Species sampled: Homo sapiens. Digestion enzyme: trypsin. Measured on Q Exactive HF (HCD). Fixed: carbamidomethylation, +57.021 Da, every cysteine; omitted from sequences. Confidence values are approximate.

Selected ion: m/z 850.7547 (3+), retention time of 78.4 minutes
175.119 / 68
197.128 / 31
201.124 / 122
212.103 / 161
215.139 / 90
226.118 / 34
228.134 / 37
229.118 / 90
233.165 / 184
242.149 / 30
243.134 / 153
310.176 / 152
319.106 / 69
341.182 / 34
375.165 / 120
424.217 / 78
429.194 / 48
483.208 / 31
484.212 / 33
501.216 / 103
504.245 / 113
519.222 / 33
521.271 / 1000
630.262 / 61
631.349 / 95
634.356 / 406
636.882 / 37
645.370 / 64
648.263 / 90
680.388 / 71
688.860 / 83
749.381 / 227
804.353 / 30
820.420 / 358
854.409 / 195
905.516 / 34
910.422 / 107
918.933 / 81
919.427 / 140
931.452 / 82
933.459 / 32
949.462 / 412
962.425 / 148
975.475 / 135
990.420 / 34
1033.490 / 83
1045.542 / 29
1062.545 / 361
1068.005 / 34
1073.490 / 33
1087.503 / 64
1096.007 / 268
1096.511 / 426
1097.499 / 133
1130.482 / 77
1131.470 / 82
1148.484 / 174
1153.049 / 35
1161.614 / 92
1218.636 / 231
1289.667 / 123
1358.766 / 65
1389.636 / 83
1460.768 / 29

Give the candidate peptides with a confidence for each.
SACSLESNLEGLAGVLEADLPNYK (99%)

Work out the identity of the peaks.
| m/z | ion |
|---|---|
| 310.18 | y2 |
| 424.22 | y3 |
| 521.27 | y4 |
| 634.36 | y5 |
| 749.38 | y6 |
| 820.42 | y7 |
| 949.46 | y8 |
| 1062.55 | y9 |
| 1161.61 | y10 |
| 1218.64 | y11 |
| 1289.67 | y12 |
| 319.11 | b3 |
| 519.22 | b5 |
| 648.26 | b6 |
| 962.43 | b9 |
| 1148.48 | b11 |
| 1389.64 | b14 |
| 504.25 | y4-NH3 |
| 931.45 | y8-H2O |
| 501.22 | b5-H2O |
| 630.26 | b6-H2O |
| 1130.48 | b11-H2O |
| 1131.47 | b11-NH3 |
| 201.12 | SL internal |
| 212.10 | PN internal |
| 215.14 | LE-CO internal |
| 228.13 | NL internal |
| 229.12 | DL internal |
| 242.15 | GLA internal |
| 243.13 | LE internal |
| 375.17 | PNY internal |

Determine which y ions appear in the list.
y2, y3, y4, y5, y6, y7, y8, y9, y10, y11 and y12.

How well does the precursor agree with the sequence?
Expected m/z 850.7513; deviation +4.1 ppm.

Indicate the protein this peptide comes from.
Nuclear cap-binding protein subunit 1 (NCBP1, Q09161), residues 42 to 65.